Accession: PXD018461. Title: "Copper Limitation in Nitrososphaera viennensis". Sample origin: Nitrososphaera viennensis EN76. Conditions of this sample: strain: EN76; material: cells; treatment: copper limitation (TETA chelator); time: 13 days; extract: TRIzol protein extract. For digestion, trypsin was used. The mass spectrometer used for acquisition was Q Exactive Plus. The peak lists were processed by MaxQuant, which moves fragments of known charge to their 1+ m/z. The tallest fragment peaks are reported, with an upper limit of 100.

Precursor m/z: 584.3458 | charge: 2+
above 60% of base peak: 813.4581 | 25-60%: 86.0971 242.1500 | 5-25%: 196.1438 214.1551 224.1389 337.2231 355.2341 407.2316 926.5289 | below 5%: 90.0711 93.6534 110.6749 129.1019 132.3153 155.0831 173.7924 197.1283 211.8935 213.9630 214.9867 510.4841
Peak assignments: Imm-L/I at 86.0971 | internal-PG at 155.0831 | a2 at 214.1551 | b2-H2O at 224.1389 | b2 at 242.1500 | b3-H2O at 337.2231 | b3 at 355.2341 | y8 2+ at 407.2316 | y8 at 813.4581
Assignment: QLLPGDIKAGR
Conf.: 0.60
Not ruled out: another sequence or form, 0.40
Observed mass: 1166.677 Da